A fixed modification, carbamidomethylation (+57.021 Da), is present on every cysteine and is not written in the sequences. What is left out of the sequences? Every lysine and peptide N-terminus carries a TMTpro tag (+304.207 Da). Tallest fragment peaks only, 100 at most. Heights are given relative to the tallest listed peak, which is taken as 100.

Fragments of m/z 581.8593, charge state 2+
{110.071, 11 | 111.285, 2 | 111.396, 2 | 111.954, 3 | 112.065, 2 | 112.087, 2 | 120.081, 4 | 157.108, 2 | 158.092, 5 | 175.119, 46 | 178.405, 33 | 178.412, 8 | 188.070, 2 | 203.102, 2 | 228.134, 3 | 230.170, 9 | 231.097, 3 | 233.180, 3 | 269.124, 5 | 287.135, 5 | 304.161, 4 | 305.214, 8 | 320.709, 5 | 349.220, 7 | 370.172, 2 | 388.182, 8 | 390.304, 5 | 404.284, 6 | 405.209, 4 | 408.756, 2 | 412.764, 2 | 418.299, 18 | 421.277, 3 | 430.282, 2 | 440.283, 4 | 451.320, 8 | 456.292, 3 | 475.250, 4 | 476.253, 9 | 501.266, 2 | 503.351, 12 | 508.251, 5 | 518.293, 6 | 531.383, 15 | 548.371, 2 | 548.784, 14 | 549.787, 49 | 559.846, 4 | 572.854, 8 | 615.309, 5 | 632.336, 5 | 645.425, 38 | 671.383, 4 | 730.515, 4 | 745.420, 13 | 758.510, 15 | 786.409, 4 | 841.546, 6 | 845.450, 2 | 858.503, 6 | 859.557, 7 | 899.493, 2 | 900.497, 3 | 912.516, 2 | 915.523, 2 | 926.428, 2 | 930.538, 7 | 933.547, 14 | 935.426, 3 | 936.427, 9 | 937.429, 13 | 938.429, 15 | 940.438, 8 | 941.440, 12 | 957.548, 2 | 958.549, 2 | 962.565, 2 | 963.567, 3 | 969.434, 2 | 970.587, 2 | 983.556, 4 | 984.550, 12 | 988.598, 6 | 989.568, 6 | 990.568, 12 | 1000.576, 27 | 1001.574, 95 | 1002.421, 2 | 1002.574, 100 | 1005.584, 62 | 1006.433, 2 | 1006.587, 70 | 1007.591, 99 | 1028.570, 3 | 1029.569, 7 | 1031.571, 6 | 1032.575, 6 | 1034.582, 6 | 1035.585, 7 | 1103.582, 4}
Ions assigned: 175.119 y1 | 304.161 y2 | 405.209 y3 | 518.293 y4 | 632.336 y5 | 745.420 y6 | 418.299 b1 | 531.383 b2 | 645.425 b3 | 758.510 b4 | 859.557 b5 | 988.598 b6 | 157.108 y1-H2O | 158.092 y1-NH3 | 287.135 y2-NH3 | 388.182 y3-NH3 | 501.266 y4-NH3 | 615.309 y5-NH3 | 841.546 b5-H2O | 970.587 b6-H2O | 390.304 a1 | 730.515 a4 | 572.854 p-H2O 2+ | 112.087 R-NH3 immonium | 305.214 cleaved tag
Candidate peptides: {"LLNLTER": "highly likely", "ILNLTER": "less likely"}
Precursor error: -0.1 ppm; Explained intensity: 21%; Cleavages seen: 6 of 6; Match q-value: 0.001; Observed mass: 1161.704 Da

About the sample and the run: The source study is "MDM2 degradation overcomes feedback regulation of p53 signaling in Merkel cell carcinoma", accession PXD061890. Origin (species): Homo sapiens. Protein cleavage by trypsin. Fragmentation was carried out by HCD, with Orbitrap Fusion Lumos as the instrument.